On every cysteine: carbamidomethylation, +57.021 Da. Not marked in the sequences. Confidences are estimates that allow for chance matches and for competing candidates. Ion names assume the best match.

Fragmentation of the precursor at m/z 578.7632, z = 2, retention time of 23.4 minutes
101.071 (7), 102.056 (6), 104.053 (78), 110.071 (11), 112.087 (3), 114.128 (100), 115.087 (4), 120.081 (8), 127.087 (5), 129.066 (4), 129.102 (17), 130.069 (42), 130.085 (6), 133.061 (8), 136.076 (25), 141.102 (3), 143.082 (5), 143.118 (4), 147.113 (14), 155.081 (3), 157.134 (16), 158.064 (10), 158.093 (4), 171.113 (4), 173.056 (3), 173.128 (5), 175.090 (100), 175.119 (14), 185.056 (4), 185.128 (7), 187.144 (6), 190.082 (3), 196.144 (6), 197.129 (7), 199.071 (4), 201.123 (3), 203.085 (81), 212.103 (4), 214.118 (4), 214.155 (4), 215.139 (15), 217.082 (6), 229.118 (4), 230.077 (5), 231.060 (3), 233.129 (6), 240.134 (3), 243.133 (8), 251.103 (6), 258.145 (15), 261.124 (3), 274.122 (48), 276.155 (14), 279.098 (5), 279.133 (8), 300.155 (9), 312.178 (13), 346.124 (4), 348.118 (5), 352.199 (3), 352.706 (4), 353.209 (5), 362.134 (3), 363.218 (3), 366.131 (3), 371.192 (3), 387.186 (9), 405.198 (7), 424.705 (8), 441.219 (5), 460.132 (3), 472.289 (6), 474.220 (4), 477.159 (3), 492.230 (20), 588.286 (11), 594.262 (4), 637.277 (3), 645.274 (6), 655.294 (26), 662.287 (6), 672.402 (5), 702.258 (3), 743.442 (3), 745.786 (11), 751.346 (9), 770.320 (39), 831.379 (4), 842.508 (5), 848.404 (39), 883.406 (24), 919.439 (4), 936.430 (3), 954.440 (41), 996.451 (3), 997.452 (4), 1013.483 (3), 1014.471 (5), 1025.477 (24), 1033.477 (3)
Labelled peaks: 147.113: y1, 276.155: y2, 405.198: y3, 492.230: y4, 655.294: y5, 770.320: y6, 883.406: y7, 954.440: y8, 1025.477: y9, 203.085: b2, 274.122: b3, 129.102: y1-H2O, 130.085: y1-NH3, 258.145: y2-H2O, 387.186: y3-H2O, 474.220: y4-H2O, 637.277: y5-H2O, 936.430: y8-H2O, 175.090: a2, 115.087: int(AA-CO), 143.082: int(AA), 157.134: int(AL-CO), 185.128: int(AL), 199.071: int(SE-H2O), 201.123: int(LD-CO), 217.082: int(SE), 229.118: int(LD), 251.103: int(YS), 279.098: int(DY), 300.155: int(ALD), 346.124: int(SEE), 348.118: int(DYS-H2O), 366.131: int(DYS), 371.192: int(AALD), 102.056: Imm-E, 104.053: Imm-M, 136.076: Imm-Y
Leading candidate: MAALDYSEEK (0.99)
PTMs: none
Calculated mass: 1155.5118 Da
Error: +0.0 ppm
Matched intensity: 58%

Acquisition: The proteins had been digested by trypsin. The fragmentation method was HCD, and the measurements were made on Q Exactive HF.